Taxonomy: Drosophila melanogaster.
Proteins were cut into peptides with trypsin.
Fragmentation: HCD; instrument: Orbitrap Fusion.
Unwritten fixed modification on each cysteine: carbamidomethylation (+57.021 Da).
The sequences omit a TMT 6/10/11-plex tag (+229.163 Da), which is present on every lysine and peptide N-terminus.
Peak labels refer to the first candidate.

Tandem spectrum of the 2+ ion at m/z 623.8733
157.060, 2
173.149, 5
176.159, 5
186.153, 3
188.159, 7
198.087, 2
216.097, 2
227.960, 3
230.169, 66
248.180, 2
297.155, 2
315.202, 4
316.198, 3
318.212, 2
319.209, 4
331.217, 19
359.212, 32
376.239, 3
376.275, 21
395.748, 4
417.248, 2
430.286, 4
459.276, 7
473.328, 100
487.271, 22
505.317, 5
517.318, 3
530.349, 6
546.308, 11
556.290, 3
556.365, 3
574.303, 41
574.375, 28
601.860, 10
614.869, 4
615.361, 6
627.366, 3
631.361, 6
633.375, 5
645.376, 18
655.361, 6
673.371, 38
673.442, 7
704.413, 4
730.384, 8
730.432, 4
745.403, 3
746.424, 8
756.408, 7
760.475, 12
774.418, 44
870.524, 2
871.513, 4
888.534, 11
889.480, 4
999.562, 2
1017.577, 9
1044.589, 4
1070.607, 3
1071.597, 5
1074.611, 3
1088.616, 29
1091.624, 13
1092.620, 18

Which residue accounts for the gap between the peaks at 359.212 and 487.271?
The gap amounts to 128.059; the matching residue is glutamine (Q) at residue mass 128.059.

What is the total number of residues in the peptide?
The peptide is 7 residues long.

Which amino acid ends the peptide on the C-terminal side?
Lysine, symbol K.

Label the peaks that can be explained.
376.275	y1
473.328	y2
574.375	y3
673.442	y4
760.475	y5
888.534	y6
359.212	b1
487.271	b2
574.303	b3
673.371	b4
774.418	b5
556.365	y3-H2O
870.524	y6-H2O
871.513	y6-NH3
556.290	b3-H2O
655.361	b4-H2O
756.408	b5-H2O
331.217	a1
459.276	a2
546.308	a3
645.376	a4
746.424	a5
614.869	precursor-H2O++
615.361	precursor-NH3++
198.087	internal-QS-H2O
216.097	internal-QS
230.169	cleaved tag

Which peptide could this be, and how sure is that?
EQSVTPK
Chance of being right: 99%

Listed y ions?
y1, y2, y3, y4, y5 and y6.

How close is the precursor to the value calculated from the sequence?
From the calculated m/z, 623.8740, an error of -1.1 ppm follows.

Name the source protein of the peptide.
Nucleoporin Nup35 (Nup35, Q9VWS2), residues 114 to 120.